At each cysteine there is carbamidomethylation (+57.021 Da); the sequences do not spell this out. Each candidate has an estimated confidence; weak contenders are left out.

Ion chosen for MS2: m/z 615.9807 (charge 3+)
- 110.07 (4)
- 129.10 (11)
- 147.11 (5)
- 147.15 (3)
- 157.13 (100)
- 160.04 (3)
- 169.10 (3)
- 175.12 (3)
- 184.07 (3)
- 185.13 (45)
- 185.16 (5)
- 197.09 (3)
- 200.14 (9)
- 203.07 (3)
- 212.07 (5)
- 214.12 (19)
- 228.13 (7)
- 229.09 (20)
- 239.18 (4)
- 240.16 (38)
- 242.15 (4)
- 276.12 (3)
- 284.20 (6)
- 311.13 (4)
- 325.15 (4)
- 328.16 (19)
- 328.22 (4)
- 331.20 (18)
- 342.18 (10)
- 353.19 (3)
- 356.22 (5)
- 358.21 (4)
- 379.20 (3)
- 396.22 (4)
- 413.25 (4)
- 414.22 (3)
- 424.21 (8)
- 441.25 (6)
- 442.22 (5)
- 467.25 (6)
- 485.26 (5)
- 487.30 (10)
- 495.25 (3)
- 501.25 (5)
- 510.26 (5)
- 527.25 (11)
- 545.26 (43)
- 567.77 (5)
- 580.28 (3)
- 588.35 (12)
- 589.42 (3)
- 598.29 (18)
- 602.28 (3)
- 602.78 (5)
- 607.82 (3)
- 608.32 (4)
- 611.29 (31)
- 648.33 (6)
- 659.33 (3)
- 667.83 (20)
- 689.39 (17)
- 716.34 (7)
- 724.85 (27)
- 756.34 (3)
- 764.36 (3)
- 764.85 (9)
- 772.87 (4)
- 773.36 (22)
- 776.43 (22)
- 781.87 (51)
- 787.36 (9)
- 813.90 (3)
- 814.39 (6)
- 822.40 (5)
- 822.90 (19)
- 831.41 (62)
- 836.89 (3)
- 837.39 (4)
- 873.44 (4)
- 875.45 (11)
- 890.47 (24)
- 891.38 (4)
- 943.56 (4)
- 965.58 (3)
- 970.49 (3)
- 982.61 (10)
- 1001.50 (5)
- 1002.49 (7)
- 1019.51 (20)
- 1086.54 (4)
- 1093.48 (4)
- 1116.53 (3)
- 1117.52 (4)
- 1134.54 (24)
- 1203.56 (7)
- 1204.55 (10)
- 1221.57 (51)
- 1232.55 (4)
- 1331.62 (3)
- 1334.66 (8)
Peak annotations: y1+ +K = 147.11 | y3+ +PS = 331.20 | y4+ +R = 487.30 | y5+ +T = 588.35 | y6+ +T = 689.39 | y7+ +S = 776.43 | y8+ +N = 890.47 | y9+ +E = 1019.51 | y9++ = 510.26 | y10+ +D = 1134.54 | y10++ = 567.77 | y11+ +S = 1221.57 | y11++ = 611.29 | y12+ +L = 1334.66 | y12++ = 667.83 | y13++ +N = 724.85 | y14++ +N = 781.87 | y15++ +V = 831.41 | b2+ +AI = 185.13 | b3+ +V = 284.20 | y1-H2O+ = 129.10 | y8-NH3+ = 873.44 | y9-H2O+ = 1001.50 | y9-NH3+ = 1002.49 | y9-H2O++ = 501.25 | y10-H2O+ = 1116.53 | y10-NH3+ = 1117.52 | y11-H2O+ = 1203.56 | y11-NH3+ = 1204.55 | y11-H2O++ = 602.28 | y11-NH3++ = 602.78 | y13-NH3++ = 716.34 | y14-H2O++ = 772.87 | y14-NH3++ = 773.36 | y15-H2O++ = 822.40 | y15-NH3++ = 822.90 | b5-NH3+ = 495.25 | a2+ = 157.13 | int(NL-CO) = 200.14 | int(SD) = 203.07 | int(VN) = 214.12 | int(NL) = 228.13 | int(NN) = 229.09 | int(VNN) = 328.16 | int(NNL) = 342.18 | int(IVNN) = 441.25
Top candidate: AIVNNLSDENSTTRPSK
How sure: near certain, 99%
Also possible: none
Formula: C75H128N24O30 | Calculated mass: 1844.9228 Da | Precursor error: -1.4 ppm | Bond coverage: 14 of 16 | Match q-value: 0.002 | Observed mass: 1844.920 Da

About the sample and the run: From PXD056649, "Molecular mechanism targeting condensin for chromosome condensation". The sample was obtained from Saccharomyces cerevisiae. Sample conditions: material: recombinant full-length Sgo1 with condensin holo-complex; treatment: BS3 crosslinking; extract: gel band, GluC then trypsin digest. The proteins were cleaved with trypsin. MS instrument: Orbitrap Fusion Lumos.